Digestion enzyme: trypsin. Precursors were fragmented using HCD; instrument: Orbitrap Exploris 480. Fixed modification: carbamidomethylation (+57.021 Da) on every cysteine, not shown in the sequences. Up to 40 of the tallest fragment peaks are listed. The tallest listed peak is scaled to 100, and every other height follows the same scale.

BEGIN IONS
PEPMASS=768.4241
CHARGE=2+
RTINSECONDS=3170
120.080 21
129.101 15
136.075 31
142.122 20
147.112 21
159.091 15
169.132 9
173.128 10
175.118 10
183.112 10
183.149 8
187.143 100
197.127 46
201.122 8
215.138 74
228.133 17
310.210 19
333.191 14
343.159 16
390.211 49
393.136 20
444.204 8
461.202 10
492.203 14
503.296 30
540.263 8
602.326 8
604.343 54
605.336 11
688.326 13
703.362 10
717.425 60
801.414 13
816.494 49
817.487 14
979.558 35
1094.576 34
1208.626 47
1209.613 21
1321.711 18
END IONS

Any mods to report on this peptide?
Modifications to report: none.

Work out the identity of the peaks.
  147.112 y1 +K
  333.191 y2 +W
  390.211 y3 +G
  503.296 y4 +I
  604.343 y5 +T
  717.425 y6 +I
  816.494 y7 +V
  979.558 y8 +Y
  1094.576 y9 +D
  1208.626 y10 +N
  1321.711 y11 +L
  215.138 b2 +IT
  129.101 y1-18
  703.362 y12-17^2
  197.127 b2-18
  310.210 b3-18
  540.263 b5-17
  801.414 b7-18
  187.143 a2
  228.133 int LN
  343.159 int LND
  393.136 int NDY
  444.204 int TLND
  492.203 int NDYV
  136.075 Y immonium
  159.091 W immonium

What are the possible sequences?
ITLNDYVITIGWK, very strong

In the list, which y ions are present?
y1, y2, y3, y4, y5, y6, y7, y8, y9, y10 and y11.